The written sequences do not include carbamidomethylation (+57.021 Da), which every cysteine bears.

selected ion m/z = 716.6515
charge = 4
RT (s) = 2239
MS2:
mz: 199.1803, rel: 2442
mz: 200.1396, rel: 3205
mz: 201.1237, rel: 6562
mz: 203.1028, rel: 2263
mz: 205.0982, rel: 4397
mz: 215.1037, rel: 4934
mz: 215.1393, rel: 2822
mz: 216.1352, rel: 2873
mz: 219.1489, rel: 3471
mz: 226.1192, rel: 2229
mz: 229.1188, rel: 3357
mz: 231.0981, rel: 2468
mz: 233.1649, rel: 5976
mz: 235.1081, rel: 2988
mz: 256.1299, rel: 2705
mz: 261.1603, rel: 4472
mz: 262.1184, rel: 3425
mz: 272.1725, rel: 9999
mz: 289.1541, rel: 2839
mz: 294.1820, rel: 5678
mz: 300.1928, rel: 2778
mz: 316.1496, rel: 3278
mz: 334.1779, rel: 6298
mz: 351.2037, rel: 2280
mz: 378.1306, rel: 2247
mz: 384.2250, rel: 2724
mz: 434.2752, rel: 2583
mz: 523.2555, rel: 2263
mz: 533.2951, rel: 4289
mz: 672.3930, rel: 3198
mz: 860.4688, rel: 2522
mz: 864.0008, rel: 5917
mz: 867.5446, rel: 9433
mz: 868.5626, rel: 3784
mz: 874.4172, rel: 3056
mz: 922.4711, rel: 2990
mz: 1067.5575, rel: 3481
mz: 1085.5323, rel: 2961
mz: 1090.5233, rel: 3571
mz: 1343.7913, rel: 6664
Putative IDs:
#1 SVFLLSIDFDPASKPELHPQAVAILR 60%
Peak identities:
256.1299	internal PAS
316.1496	internal SID
334.1779	b3
378.1306	internal DFD
384.2250	internal PASK
434.2752	y8(2+)
672.3930	y12(2+)
864.0008	y16(2+)
867.5446	y8
1343.7913	y12
Probable second peptide in the scan: GFGFIRLDSGEDVFVHYSALQGDGFK (4+, m/z 716.11): b2 205.0982, b3 262.1184, y2 294.1820, y3 351.2037, y5 523.2555, y9 922.4711, y10 1085.5323

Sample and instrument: Sample species: Nitrospira moscoviensis. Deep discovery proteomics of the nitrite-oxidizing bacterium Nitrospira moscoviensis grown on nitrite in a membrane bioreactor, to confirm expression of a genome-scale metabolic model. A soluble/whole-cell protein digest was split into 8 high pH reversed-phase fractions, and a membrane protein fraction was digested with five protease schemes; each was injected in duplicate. Experimental condition: strain: M-1; genome: NZ_CP011801.1; material: cells; medium: NOB mineral salts medium with nitrite; setting: membrane bioreactor, steady state; extract: membrane protein fraction (DDM solubilised). enzyme=trypsin. The mass spectrometer used for acquisition was Q Exactive.